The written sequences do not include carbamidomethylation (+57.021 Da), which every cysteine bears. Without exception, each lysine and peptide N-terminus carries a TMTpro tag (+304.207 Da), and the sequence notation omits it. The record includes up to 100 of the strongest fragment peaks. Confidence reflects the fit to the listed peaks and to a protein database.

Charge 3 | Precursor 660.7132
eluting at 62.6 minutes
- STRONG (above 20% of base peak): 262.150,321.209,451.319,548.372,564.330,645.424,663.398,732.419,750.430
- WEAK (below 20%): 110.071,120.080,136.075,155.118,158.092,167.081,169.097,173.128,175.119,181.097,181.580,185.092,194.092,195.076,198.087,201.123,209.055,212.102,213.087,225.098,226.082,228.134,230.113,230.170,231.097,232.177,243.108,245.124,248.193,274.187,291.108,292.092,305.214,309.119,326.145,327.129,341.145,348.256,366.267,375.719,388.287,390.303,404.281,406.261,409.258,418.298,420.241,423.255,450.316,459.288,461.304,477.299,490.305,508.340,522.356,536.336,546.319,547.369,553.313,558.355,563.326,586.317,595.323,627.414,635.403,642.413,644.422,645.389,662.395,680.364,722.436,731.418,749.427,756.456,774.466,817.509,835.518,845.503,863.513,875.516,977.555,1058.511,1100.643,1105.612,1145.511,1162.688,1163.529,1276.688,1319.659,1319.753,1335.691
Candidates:
#1 TASVSINQTEPPK, 99%
PTMs: only the fixed ones; Molecular formula: C74[13C]14H148N18[15N]4O28; Mass error: -0.3 ppm; Intensity explained: 60%; Bond coverage: 12 of 12; Protein match: Ephrin type-A receptor 2 (Epha2, Q03145); Location: 430-442; Order taken from the database: none
Peak assignments:
173.128 internal SI-CO
201.123 internal SI
212.102 internal QT-H2O
213.087 internal TE-H2O
228.134 internal IN
230.113 internal QT
231.097 internal TE
243.108 internal NQ
305.214 tag ion
406.261 b1
451.319 y1
459.288 b2-H2O
477.299 b2
536.336 a3
546.319 b3-H2O
548.372 y2
564.330 b3
627.414 y3-H2O
635.403 a4
645.389 b4-H2O
645.424 y3
663.398 b4
722.436 a5
732.419 b5-H2O
750.430 b5
756.456 y4-H2O
774.466 y4
835.518 a6
845.503 b6-H2O
863.513 b6
875.516 y5
977.555 b7
1105.612 b8

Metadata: The specimen is from Mus musculus. Sample conditions: material: chondrocytes; extract: total protein (unenriched); fraction: 03. Protein cleavage by trypsin. Recorded on Orbitrap Fusion Lumos.